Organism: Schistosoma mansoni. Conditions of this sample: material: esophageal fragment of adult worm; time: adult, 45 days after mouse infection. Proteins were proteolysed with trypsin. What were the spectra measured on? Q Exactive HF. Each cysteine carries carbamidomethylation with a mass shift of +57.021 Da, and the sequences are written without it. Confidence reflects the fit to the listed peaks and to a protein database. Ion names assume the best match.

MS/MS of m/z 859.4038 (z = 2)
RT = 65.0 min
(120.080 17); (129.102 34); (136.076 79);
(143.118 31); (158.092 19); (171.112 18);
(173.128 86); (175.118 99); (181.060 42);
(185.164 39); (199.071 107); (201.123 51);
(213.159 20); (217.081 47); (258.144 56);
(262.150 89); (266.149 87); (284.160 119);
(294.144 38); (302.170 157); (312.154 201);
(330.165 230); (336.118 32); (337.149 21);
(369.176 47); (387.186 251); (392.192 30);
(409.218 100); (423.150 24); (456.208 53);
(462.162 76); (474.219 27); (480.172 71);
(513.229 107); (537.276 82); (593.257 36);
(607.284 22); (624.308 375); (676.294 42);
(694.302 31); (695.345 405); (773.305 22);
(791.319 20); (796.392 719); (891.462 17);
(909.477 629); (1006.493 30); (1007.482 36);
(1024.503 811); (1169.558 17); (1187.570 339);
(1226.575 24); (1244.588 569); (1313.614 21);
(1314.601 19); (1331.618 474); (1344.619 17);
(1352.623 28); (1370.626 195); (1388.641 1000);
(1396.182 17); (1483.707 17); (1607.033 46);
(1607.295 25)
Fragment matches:
  175.118 y1 +R
  262.150 y2 +S
  409.218 y3 +F
  537.276 y4 +Q
  624.308 y5 +S
  695.345 y6 +A
  796.392 y7 +T
  909.477 y8 +L
  1024.503 y9 +D
  1187.570 y10 +Y
  1244.588 y11 +G
  1331.618 y12 +S
  1388.641 y13 +G
  217.081 b2 +(ac)-SS
  330.165 b3 +I
  387.186 b4 +G
  474.219 b5 +S
  694.302 b7 +GY
  158.092 y1-17
  392.192 y3-17
  607.284 y5-17
  891.462 y8-18
  1006.493 y9-18
  1007.482 y9-17
  1169.558 y10-18
  1226.575 y11-18
  1313.614 y12-18
  1314.601 y12-17
  1370.626 y13-18
  1483.707 y14-18
  199.071 b2-18
  312.154 b3-18
  369.176 b4-18
  456.208 b5-18
  513.229 b6-18
  676.294 b7-18
  791.319 b8-18
  302.170 a3
  143.118 internal IG-28
  171.112 internal IG
  173.128 internal SI-28
  201.123 internal SI
  258.144 internal SIG
  336.118 internal GYD
  423.150 internal SGYD
  120.080 immonium F
  136.076 immonium Y
Peptide: (ac)-SSIGSGYDLTASQFSR 99%
Molecular formula: C73H112N20O28
Calculated mass: 1716.7955 Da
Precursor mass error: -1.4 ppm
Share of listed intensity explained: 91%
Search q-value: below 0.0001
Protein match: Proteasome subunit alpha type-3 (G4VHX9)
Protein's organism: Schistosoma mansoni
Observed mass: 1716.793 Da